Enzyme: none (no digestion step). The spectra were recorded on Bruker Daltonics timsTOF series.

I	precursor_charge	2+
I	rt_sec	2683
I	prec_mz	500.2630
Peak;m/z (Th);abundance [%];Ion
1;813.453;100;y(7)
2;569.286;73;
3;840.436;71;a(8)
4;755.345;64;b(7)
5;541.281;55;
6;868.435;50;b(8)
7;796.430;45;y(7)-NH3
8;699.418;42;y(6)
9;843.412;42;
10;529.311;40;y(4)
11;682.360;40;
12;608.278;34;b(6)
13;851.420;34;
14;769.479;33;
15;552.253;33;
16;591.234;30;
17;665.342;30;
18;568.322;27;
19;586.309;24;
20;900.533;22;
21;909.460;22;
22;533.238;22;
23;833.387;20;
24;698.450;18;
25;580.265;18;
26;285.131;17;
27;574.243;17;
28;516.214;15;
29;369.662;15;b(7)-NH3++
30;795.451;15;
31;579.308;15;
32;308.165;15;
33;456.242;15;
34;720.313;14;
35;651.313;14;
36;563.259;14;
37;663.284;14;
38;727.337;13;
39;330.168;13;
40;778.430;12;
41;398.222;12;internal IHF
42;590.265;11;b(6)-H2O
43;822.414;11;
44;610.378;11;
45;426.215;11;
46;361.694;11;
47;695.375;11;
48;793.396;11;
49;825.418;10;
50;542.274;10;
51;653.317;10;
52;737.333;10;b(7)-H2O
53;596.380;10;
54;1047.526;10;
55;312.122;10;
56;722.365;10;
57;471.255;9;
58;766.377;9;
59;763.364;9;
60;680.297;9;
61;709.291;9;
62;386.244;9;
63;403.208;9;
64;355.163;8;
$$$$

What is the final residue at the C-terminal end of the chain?
Residue: leucine or isoleucine (L/I).

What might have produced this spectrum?
GENGIHFLL (99%)